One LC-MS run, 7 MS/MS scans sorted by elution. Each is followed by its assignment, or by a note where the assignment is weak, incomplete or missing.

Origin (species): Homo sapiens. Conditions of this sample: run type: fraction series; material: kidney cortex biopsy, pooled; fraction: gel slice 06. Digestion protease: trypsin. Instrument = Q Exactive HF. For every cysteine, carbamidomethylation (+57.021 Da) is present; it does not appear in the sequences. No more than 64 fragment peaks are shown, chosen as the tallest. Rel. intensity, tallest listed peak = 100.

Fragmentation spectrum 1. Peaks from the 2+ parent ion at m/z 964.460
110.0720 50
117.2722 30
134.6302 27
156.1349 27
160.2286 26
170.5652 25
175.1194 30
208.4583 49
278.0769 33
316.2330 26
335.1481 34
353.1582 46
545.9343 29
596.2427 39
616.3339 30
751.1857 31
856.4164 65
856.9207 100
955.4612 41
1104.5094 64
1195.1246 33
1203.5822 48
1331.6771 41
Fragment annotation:
ion	m/z
imm(H)	110.0720
y1	175.1194
b3-H2O	335.1481
b3	353.1582
b5	596.2427
y14 2+	856.4164
y14 2+ isotope	856.9207
precursor-NH3 2+	955.4612
y9	1104.5094
y10	1203.5822
y11	1331.6771
Best hit: SQHNEKVEENSTLQQR picked at isotope +1, strong, 90%

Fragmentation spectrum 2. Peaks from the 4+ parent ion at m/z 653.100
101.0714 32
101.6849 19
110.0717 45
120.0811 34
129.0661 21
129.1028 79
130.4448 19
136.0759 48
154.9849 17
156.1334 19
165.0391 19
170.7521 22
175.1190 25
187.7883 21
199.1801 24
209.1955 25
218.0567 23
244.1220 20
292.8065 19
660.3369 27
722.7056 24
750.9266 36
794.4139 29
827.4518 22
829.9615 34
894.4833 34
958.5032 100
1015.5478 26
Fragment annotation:
ion	m/z
a2	101.0714
imm(H)	110.0717
b2	129.0661
y1	175.1190
y13 2+	750.9266
y22 3+	794.4139
y23 3+	827.4518
y15 2+	829.9615
y16 2+	894.4833
y17 2+	958.5032
Best hit: GAVASGHLQESATSVQTALLNRLER picked at isotope +1, moderate, 80%; GAVASGHLQ[+0.9840]ESATSVQTALLNRLER, very weak, 10%
The extra dalton could be deamidation or an isotope peak.

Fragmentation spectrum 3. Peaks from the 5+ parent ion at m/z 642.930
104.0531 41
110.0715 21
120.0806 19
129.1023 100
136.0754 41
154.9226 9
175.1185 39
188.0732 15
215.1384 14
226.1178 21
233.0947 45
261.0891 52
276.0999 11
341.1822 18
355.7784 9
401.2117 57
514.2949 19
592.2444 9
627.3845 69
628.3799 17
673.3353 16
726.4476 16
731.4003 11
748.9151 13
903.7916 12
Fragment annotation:
ion	m/z
imm(M)	104.0531
imm(H)	110.0715
imm(Y)	136.0754
y1	175.1185
PQ internal	226.1178
a2	233.0947
b2	261.0891
PDK internal	341.1822
y3	401.2117
y4	514.2949
y5	627.3845
y6	726.4476
y13 2+	748.9151
Best hit: MELEPQHYDVDINKELSTPDKVLIPER picked at isotope +2, moderate, 65%; MELEPQHYDVDIN[+0.9840]KELSTPDKVLIPER picked at isotope +1, very weak, 20%; MELEPQ[+0.9840]HYDVDINKELSTPDKVLIPER picked at isotope +1, very weak, 5%
The extra dalton could be deamidation or an isotope peak.

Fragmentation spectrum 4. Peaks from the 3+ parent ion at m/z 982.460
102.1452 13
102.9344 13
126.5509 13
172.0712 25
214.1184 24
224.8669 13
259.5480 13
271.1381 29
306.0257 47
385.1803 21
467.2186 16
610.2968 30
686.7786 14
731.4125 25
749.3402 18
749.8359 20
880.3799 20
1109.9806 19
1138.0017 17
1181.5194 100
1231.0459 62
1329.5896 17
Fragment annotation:
ion	m/z
b2	172.0712
VN internal	214.1184
b3	271.1381
b4	385.1803
b5-NH3	467.2186
y10 2+	610.2968
y6	731.4125
y12 2+	749.3402
y12 2+ isotope	749.8359
y14 2+	880.3799
y19 2+	1138.0017
y20 2+	1181.5194
y21 2+	1231.0459
Best hit: NGVNVVSGPVFDFDYDGRCDSLENLR picked at isotope +1, strong, 90%

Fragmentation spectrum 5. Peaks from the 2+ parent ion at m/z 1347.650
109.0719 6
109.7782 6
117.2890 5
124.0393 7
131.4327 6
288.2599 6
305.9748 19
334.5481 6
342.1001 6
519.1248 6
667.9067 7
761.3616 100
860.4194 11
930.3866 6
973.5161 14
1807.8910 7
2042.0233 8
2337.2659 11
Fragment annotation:
ion	m/z
y6	761.3616
y7	860.4194
y8	973.5161
Best hit: LTNLEEFM[+15.9949]AANNNLELVPESLCR picked at isotope +1, weak, 40%; LTN[+0.9840]LEEFM[+15.9949]AANNNLELVPESLCR, very weak, 5%; something else, weak, 55%
The extra dalton could be deamidation or an isotope peak.

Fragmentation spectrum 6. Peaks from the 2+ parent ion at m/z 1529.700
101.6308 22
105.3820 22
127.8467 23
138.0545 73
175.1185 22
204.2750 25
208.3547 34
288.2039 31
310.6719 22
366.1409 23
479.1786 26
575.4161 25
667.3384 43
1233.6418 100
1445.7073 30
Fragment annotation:
ion	m/z
y1	175.1185
y2	288.2039
y5	667.3384
y10	1233.6418
Best hit: SYNNIFTTSNEEPDPDPVQELTYDLR picked at isotope +1, weak, 40%; SYNNIFTTSN[+0.9840]EEPDPDPVQELTYDLR, very weak, 15%; something else, weak, 45%
The extra dalton could be deamidation or an isotope peak.

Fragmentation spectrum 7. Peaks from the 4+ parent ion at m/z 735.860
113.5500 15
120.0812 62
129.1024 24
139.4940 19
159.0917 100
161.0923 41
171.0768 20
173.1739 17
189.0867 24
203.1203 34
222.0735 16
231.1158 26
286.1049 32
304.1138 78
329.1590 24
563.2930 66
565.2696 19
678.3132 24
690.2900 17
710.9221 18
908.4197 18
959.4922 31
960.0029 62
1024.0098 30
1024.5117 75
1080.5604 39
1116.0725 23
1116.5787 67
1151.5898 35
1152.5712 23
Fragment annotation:
ion	m/z
imm(F)	120.0812
imm(W)	159.0917
a2	161.0923
b2-H2O	171.0768
b2	189.0867
VM-CO internal	203.1203
VM internal	231.1158
b3-H2O	286.1049
b3	304.1138
WAA internal	329.1590
y4	563.2930
y5	678.3132
b6-H2O	690.2900
y7	908.4197
y16 2+	959.4922
y17 2+	1024.0098
y17 2+ isotope	1024.5117
y18 2+	1080.5604
y19 2+	1116.0725
y19 2+ isotope	1116.5787
y20 2+	1151.5898
Best hit: TSDFWAALEEASRLPVKEVMDTWTR picked at isotope +2, strong, 90%